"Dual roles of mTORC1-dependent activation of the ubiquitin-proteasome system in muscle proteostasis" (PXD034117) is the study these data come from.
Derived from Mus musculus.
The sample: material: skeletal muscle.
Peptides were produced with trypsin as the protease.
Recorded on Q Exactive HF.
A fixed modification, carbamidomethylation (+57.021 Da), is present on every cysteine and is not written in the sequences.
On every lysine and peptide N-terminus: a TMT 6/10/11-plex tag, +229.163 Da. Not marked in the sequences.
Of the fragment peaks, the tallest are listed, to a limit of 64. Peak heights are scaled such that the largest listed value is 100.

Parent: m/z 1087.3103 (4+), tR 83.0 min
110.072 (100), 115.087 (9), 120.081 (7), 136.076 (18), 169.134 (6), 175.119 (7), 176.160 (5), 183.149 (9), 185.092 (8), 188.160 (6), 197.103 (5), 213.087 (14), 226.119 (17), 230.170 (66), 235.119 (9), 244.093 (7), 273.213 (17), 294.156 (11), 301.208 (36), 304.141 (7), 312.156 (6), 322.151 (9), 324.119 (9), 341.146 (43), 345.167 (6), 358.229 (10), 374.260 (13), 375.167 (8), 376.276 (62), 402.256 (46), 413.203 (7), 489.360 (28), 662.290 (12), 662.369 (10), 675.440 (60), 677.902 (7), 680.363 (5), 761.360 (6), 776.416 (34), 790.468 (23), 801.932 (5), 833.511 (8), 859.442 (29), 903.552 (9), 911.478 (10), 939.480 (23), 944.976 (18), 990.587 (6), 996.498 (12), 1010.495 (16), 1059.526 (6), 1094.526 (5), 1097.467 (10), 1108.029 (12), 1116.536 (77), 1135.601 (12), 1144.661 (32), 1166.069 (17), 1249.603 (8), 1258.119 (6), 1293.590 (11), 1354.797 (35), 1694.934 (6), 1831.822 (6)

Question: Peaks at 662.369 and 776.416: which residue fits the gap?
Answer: The gap amounts to 114.047; the matching residue is asparagine (N) at residue mass 114.043.

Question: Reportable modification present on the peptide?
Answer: No, there is none to report.

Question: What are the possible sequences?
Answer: {"ATPYNYPVPVRDDGNMPDVPSHPQDPLGPSLDWLK": "99%"}

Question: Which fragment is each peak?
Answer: 110.072 (Imm-H), 136.076 (Imm-Y), 185.092 (internal-PS), 213.087 (internal-PD), 226.119 (internal-PQ), 230.170 (whole tag), 235.119 (internal-HP), 244.093 (internal-QD), 273.213 (a1), 301.208 (b1), 304.141 (internal-PSH-H2O), 312.156 (internal-PDV), 322.151 (internal-PSH), 341.146 (internal-PQD), 374.260 (a2), 375.167 (internal-PYN), 376.276 (y1), 402.256 (b2), 413.203 (internal-PSLD), 489.360 (y2), 662.290 (internal-PSHPQD), 662.369 (b4), 675.440 (y3), 677.902 (y10²⁺), 776.416 (b5), 790.468 (y4), 801.932 (b12²⁺), 859.442 (b13²⁺), 903.552 (y5), 911.478 (a6), 939.480 (b6), 944.976 (b15²⁺), 990.587 (y6), 1010.495 (b16²⁺), 1108.029 (b18-NH3²⁺), 1116.536 (b18²⁺), 1135.601 (b8), 1144.661 (y8), 1166.069 (b19²⁺), 1249.603 (b21-NH3²⁺), 1258.119 (b21²⁺), 1354.797 (y10), 1694.934 (y13)

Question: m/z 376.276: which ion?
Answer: m/z 376.276 is y1: the last residue (K), charge 1+.

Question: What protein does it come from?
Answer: NADH dehydrogenase [ubiquinone] 1 alpha subcomplex subunit 3 (Ndufa3, Q9CQ91), residues 48 to 82.

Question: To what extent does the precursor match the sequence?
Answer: Calculation gives m/z 1087.3044, hence an error of +5.5 ppm.